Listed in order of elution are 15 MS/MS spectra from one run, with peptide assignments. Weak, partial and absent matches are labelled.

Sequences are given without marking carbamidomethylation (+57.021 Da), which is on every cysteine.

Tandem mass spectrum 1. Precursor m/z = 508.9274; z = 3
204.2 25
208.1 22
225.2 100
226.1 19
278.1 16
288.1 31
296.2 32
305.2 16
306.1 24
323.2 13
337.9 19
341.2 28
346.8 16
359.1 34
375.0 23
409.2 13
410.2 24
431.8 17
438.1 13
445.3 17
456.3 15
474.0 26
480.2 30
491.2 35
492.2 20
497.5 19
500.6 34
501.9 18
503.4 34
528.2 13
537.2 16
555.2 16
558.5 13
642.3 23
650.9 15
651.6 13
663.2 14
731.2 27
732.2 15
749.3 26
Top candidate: SHANIGT[Dehydrated]IGHVDHGK
Match probability: 80%
Alternatives: SHANIGTIGHVD[Dehydrated]HGK (5%)
The peaks do not settle the modification site.
Species: Bacillus subtilis | Observed mass: 1523.760 Da
Annotated peaks (top candidate): 204.2 (y2) | 341.2 (y3) | 456.3 (y4) | 346.8 (y6(2+)) | 431.8 (y8(2+)) | 501.9 (y10(2+)) | 558.5 (y11(2+)) | 650.9 (y13(2+)) | 480.2 (y14(3+)) | 225.2 (b2) | 296.2 (b3) | 410.2 (b4) | 278.1 (b3-18 or y5(2+)) | 323.2 (b7-18(2+) or y3-18)

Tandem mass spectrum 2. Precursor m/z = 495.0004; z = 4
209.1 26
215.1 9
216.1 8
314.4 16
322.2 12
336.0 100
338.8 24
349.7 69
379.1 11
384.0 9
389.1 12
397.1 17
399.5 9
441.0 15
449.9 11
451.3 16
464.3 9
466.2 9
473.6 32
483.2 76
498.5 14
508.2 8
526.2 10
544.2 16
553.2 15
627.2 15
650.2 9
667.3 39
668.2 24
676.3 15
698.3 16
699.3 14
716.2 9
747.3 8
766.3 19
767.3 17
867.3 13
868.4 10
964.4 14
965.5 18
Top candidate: HATSFTAVTN[Ammonia-loss]PTVNSYKR
Match probability: 60%
Observed mass: 1975.972 Da
Annotated peaks: 466.2 (y3) | 553.2 (y4) | 667.3 (y5) | 766.3 (y6) | 867.3 (y7) | 964.4 (y8) | 483.2 (y8(2+)) | 209.1 (b2) | 397.1 (b4) | 544.2 (b5) | 716.2 (b7) | 379.1 (b4-18) | 526.2 (b5-18) | 627.2 (b6-18) | 698.3 (b7-18) | 349.7 (b7-18(2+)) | 747.3 (b15-18(2+))

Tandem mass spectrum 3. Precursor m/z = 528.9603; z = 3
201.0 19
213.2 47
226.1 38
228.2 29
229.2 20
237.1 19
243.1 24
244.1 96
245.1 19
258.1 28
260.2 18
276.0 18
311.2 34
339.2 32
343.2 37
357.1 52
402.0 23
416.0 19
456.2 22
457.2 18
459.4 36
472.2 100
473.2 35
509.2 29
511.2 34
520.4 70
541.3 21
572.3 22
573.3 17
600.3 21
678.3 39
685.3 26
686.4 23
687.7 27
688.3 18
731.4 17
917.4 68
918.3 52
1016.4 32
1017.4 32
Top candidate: LVENIVN[Deamidated]AMKPVEK
Match probability: 95%
Molecular formula: C70H121N17O22S | Precursor error: -0.1 ppm | Species: Bacillus subtilis | Observed mass: 1583.859 Da
Annotated peaks: 276.0 (y2) | 472.2 (y4) | 600.3 (y5) | 731.4 (y6) | 402.0 (y7(2+)) | 917.4 (y8) | 459.4 (y8(2+)) | 1016.4 (y9) | 509.2 (y9(2+)) | 213.2 (b2) | 456.2 (b4) | 258.1 (y2-18) | 541.3 (a5) | 473.2 (y4 isotope)

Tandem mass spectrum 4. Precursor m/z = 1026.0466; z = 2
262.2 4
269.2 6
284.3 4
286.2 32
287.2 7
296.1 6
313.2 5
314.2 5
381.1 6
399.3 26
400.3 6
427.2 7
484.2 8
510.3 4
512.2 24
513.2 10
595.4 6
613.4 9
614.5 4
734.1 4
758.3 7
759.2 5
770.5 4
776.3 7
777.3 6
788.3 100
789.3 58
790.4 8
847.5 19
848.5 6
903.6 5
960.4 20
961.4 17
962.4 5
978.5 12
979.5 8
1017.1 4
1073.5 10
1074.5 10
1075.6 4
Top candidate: ISK[Butyryl]ITYAMIGDPSQTISR
Match probability: 85%
Molecular formula: C90H151N23O29S | Precursor error: +0.9 ppm | Species: Bacillus subtilis | Observed mass: 2050.079 Da
Annotated peaks: 262.2 (y2) | 788.3 (y7) | 960.4 (y9) | 1073.5 (y10) | 399.3 (b3) | 512.2 (b4) | 613.4 (b5) | 776.3 (b6) | 847.5 (b7) | 978.5 (b8) | 381.1 (b3-18) | 595.4 (b5-18) | 758.3 (b6-18) | 484.2 (a4) | 1017.1 (prec-18(2+)) | 400.3 (b3 isotope) | 513.2 (b4 isotope) | 614.5 (b5 isotope) | 789.3 (y7 isotope) | 848.5 (b7 isotope) | 979.5 (b8 isotope)

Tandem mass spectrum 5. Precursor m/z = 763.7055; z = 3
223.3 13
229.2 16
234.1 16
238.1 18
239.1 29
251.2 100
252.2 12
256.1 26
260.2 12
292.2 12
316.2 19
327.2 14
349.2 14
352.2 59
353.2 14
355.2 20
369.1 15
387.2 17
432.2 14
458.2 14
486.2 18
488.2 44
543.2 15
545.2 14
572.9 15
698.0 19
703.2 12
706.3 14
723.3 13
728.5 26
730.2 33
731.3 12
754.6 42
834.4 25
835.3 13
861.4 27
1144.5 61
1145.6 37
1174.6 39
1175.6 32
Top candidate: MPSAVGYQPTLAT[Dehydrated]EMGQLQER
Match probability: 60%
Alternatives: MPSAVGYQPTLATE[Dehydrated]MGQLQER (30%)
The peaks do not settle the modification site.
Species: Bacillus subtilis | Observed mass: 2288.095 Da
Annotated peaks (top candidate): 432.2 (y3) | 545.2 (y4) | 730.2 (y6) | 861.4 (y7) | 1144.5 (y10) | 572.9 (y10(2+)) | 728.5 (y13(2+)) | 229.2 (b2) | 316.2 (b3) | 387.2 (b4) | 486.2 (b5) | 543.2 (b6) | 706.3 (b7) | 834.4 (b8) | 369.1 (b4-18) | 458.2 (a5) | 731.3 (y6 isotope) | 835.3 (b8 isotope)

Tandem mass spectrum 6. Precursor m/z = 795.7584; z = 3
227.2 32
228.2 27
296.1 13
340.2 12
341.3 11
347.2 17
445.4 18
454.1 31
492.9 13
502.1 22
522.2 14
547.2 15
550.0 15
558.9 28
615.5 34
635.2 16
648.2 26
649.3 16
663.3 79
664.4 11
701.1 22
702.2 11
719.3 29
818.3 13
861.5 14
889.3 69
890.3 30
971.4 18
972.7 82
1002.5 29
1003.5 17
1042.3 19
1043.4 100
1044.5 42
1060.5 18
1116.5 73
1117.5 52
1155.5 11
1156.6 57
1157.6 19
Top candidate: IRETYPELNIIAGN[Ammonia-loss]VATAEATR
Match probability: 40%
Observed mass: 2384.253 Da
Annotated peaks: 347.2 (y3) | 547.2 (y5) | 648.2 (y6) | 719.3 (y7) | 818.3 (y8) | 1043.4 (y11) | 522.2 (y11(2+)) | 1156.6 (y12) | 635.2 (y13(2+)) | 663.3 (b5) | 889.3 (b7) | 445.4 (b7(2+)) | 1002.5 (b8) | 502.1 (b8(2+)) | 1116.5 (b9) | 558.9 (b9(2+)) | 615.5 (b10(2+)) | 664.4 (b5 isotope) | 890.3 (b7 isotope) | 1003.5 (b8 isotope) | 1044.5 (y11 isotope) | 1117.5 (b9 isotope) | 1157.6 (y12 isotope)

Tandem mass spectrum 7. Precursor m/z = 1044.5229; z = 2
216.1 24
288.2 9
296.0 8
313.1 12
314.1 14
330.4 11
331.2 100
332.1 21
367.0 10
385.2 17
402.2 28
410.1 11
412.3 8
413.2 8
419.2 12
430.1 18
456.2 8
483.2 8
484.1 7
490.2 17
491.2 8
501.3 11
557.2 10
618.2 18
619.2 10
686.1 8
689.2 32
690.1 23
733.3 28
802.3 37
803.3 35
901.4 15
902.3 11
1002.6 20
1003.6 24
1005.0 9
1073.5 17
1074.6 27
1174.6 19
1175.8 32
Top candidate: none found
Observed mass: 2087.031 Da

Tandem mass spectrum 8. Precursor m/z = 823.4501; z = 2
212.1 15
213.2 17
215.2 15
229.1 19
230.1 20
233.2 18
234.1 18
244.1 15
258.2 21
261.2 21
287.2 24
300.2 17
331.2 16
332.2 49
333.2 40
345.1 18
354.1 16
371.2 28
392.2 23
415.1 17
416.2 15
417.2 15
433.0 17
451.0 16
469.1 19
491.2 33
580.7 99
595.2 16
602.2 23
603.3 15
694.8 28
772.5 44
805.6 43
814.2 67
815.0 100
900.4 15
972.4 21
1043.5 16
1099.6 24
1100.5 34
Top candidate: IAFITGAAQ[Deamidated]GIGEAVAR
Match probability: 80%
Observed mass: 1644.886 Da
Annotated peaks: 345.1 (y3) | 602.2 (y6) | 772.5 (y8) | 972.4 (y10) | 1043.5 (y11) | 1100.5 (y12) | 332.2 (b3) | 229.1 (y2-17) | 417.2 (a4) | 814.2 (prec-18(2+))

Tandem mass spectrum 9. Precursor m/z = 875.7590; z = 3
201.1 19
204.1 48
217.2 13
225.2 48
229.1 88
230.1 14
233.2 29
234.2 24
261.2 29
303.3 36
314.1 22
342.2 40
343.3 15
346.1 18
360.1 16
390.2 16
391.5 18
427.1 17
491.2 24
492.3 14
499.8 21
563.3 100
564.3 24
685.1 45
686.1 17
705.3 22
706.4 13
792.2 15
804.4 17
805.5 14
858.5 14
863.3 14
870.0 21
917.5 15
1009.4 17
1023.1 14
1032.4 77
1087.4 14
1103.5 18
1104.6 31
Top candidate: HSSDEEPFSALAFK[Butyryl]VMTDPYVGK
Match probability: 55%
Observed mass: 2624.255 Da
Annotated peaks: 204.1 (y2) | 303.3 (y3) | 563.3 (y5) | 390.2 (y7(2+)) | 1009.4 (y9) | 225.2 (b2) | 427.1 (b4) | 685.1 (b6) | 391.5 (b7(2+)) | 1087.4 (b10) | 858.5 (b15(2+)) | 1032.4 (b18(2+)) | 1023.1 (b18-18(2+)) | 870.0 (prec-18(3+)) | 564.3 (y5 isotope) | 686.1 (b6 isotope)

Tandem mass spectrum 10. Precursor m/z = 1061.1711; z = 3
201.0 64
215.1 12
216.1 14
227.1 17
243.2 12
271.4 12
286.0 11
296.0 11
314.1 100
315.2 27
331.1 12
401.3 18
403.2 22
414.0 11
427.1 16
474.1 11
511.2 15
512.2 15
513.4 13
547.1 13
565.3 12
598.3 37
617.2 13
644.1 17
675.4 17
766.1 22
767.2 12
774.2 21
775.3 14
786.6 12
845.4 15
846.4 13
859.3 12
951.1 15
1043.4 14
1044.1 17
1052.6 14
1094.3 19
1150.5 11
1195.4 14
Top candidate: AELLSQSENDFSTLVTDSNTFDEFSQKK at M+1
Match probability: 85%
Molecular formula: C137H210N34O53 | Species: Bacillus subtilis | Observed mass: 3180.491 Da (M+1 peak)
Annotated peaks: 403.2 (y3) | 565.3 (y9(2+)) | 201.0 (b2) | 314.1 (b3) | 427.1 (b4) | 1150.5 (b21(2+))

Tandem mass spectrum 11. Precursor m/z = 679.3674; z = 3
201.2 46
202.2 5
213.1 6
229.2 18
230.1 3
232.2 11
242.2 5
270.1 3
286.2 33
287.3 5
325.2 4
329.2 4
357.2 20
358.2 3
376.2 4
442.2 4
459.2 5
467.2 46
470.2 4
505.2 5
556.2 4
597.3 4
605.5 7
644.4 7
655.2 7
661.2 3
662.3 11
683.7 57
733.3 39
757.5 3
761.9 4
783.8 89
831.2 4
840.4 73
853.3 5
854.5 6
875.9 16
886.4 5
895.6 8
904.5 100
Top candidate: unknown
Observed mass: 2035.080 Da

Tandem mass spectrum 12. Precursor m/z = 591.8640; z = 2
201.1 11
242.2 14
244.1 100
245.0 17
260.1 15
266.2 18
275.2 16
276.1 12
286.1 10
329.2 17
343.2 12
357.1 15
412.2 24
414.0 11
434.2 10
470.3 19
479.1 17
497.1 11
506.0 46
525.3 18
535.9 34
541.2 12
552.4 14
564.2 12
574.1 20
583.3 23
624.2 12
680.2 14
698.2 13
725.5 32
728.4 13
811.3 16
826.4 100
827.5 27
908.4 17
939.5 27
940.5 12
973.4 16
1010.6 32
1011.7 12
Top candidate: TAAITTVLHKK
Match probability: 99%
Molecular formula: C53H95N15O15 | Precursor error: +0.2 ppm | Species: Bacillus subtilis | Observed mass: 1181.713 Da | Specificity: one end was not made by the enzyme
Annotated peaks: 275.2 (y2) | 412.2 (y3) | 525.3 (y4) | 624.2 (y5) | 725.5 (y6) | 826.4 (y7) | 414.0 (y7(2+)) | 939.5 (y8) | 470.3 (y8(2+)) | 1010.6 (y9) | 506.0 (y9(2+)) | 244.1 (b3) | 357.1 (b4) | 908.4 (b9) | 329.2 (a4) | 541.2 (b6-18 or y10(2+)) | 827.5 (y7 isotope) | 940.5 (y8 isotope) | 1011.7 (y9 isotope)

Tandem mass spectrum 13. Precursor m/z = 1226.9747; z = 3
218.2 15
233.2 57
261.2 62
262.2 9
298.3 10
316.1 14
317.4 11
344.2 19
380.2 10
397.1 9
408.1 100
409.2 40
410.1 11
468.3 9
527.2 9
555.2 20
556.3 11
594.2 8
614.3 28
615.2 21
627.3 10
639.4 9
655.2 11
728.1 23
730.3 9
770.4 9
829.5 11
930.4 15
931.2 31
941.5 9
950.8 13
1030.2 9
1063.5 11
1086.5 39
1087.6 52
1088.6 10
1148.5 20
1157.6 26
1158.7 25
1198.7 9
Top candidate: M[Oxidation]LFFVDTANIDEIREAN[Deamidated]ELGILAGVTTNPSLVAK
Match probability: 55%
Alternatives: M[Oxidation]LFFVDTAN[Deamidated]IDEIREANELGILAGVTTNPSLVAK (10%); M[Oxidation]LFFVDTANIDEIREANELGILAGVTTNPSLVAK at M+1 (5%)
Observed mass: 3677.902 Da
Annotated peaks (top candidate): 218.2 (y2) | 317.4 (y3) | 614.3 (y6) | 728.1 (y7) | 829.5 (y8) | 930.4 (y9) | 1086.5 (y11) | 1157.6 (y12) | 1198.7 (y23(2+)) | 261.2 (b2) | 408.1 (b3) | 555.2 (b4) | 1063.5 (b18(2+)) | 1148.5 (b20(2+)) | 233.2 (a2) | 380.2 (a3) | 527.2 (a4) | 941.5 (b8 or b16(2+))

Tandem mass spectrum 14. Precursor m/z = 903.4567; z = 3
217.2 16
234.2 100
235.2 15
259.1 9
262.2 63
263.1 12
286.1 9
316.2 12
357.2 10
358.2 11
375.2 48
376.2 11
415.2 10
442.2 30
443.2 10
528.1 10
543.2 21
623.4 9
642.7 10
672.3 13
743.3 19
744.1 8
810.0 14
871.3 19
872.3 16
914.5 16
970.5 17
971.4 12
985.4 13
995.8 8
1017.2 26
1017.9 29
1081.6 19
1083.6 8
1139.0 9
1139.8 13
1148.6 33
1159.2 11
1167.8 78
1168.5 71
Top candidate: unknown
Observed mass: 2707.348 Da

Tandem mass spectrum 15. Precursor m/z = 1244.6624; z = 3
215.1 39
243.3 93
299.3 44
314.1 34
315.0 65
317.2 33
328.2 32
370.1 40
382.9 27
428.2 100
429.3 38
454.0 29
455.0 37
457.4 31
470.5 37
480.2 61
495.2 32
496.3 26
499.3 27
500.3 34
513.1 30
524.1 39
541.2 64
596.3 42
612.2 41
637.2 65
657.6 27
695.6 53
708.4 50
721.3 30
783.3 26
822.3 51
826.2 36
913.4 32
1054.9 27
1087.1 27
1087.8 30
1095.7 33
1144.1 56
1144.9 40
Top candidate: LEANIALTSLISAFPHMECVSITPIENSVIYGLK at M+1
Match probability: 90%
Molecular formula: C168H272N40O51S2 | Species: Bacillus subtilis | Observed mass: 3730.965 Da (M+1 peak)
Annotated peaks: 317.2 (y3) | 480.2 (y4) | 1095.7 (y19(2+)) | 1144.1 (y20(2+)) | 243.3 (b2) | 314.1 (b3) | 428.2 (b4) | 541.2 (b5) | 612.2 (b6) | 913.4 (b9) | 215.1 (a2) | 513.1 (a5) | 429.3 (b4 isotope)

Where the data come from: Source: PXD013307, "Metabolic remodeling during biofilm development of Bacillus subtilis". The sample comes from Bacillus subtilis subsp. subtilis NCIB 3610 = ATCC 6051 = DSM 10. The sample: strain: NCIB 3610; material: pellicle biofilm cells; time: 32 h. Proteins were digested with trypsin. The peptide ions were fragmented by HCD. Fragment m/z values are accurate only to about 0.5.